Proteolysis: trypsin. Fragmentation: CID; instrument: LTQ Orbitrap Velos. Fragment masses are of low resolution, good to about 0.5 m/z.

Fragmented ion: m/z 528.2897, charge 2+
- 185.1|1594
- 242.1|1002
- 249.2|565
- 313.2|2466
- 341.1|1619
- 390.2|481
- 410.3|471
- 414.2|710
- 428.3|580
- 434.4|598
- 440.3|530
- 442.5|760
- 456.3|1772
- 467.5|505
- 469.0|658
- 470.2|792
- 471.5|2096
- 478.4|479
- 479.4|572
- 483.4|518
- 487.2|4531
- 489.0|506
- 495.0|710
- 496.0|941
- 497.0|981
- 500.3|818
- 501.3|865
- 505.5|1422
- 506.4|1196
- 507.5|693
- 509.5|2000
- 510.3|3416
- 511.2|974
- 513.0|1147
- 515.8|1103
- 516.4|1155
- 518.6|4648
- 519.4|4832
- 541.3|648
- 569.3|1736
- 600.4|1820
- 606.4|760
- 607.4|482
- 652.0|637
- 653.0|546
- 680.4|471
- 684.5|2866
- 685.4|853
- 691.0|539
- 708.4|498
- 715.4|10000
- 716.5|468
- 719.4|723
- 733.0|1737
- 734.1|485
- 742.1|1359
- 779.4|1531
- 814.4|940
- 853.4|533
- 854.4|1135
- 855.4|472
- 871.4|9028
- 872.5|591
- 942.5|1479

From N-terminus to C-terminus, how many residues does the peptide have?
Residue count: 10.

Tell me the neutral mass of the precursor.
1054.565 Da, where the mass equals 2 times (m/z − 1.00728).

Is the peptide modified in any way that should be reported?
No, nothing to report.

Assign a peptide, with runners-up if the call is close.
  IAGVDIPNEK (99%)

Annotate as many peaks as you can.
{"b2": 185.1, "b3": 242.1, "a4": 313.2, "b4": 341.1, "y3": 390.2, "a5": 428.3, "b5": 456.3, "y4-NH3": 470.2, "y4": 487.2, "prec-H2O 2+": 519.4, "a6": 541.3, "b6": 569.3, "y5": 600.4, "y6": 715.4, "y6 13C": 716.5, "y7": 814.4, "y8-H2O": 853.4, "y8-NH3": 854.4, "y8-NH3 13C": 855.4, "y8": 871.4, "y8 13C": 872.5, "y9": 942.5}

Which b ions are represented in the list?
b2, b3, b4, b5 and b6.

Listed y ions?
y3, y4, y5, y6, y7, y8 and y9.